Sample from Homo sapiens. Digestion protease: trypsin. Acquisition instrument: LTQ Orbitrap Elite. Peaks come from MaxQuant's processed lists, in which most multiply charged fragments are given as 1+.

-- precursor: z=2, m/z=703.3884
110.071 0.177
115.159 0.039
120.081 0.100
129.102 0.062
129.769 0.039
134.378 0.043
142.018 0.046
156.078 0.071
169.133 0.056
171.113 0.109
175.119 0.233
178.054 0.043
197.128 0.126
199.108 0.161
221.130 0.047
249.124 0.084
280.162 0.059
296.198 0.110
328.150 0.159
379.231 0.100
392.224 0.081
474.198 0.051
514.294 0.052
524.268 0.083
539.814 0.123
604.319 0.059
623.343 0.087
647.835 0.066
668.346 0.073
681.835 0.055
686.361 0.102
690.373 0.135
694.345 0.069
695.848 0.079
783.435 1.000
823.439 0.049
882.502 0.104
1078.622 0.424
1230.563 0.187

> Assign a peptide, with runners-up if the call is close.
{"TPEPVVPTAPELR": "secure, 99%"}

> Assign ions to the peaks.
169.133  int(PV-28)
171.113  a2
175.119  y1
197.128  int(PV)
199.108  b2
296.198  int(PVV)
328.150  b3
392.224  y7^2+
514.294  y4
524.268  b5
539.814  y10^2+
623.343  b6
783.435  y7
882.502  y8
1078.622  y10